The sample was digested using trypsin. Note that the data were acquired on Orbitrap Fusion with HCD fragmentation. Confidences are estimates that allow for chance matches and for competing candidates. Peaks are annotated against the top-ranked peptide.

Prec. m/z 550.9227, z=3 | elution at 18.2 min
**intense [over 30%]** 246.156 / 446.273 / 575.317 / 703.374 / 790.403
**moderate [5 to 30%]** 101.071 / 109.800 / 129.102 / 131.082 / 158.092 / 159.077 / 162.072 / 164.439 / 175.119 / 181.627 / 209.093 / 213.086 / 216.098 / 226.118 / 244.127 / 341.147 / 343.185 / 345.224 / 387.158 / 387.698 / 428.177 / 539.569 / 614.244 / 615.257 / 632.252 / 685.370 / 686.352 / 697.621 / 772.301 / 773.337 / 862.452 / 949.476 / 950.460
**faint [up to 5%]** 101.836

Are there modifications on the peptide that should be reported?
No, nothing to report.

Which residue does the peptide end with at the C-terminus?
R, that is, arginine.

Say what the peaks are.
ion	m/z
imm Q	101.071
int(AS-CO)	131.082
y1-NH3	158.092
int(AS)	159.077
y1	175.119
int(SQ)	216.098
b2-H2O	226.118
b2	244.127
y2	246.156
b3-H2O	341.147
y6-H2O++	343.185
y3	345.224
y4	446.273
y5	575.317
b6-H2O	614.244
b6	632.252
y6-H2O	685.370
y6-NH3	686.352
y6	703.374
b8-H2O	772.301
y7	790.403

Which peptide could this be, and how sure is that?
1) DKDGDTASASQETVAR	99%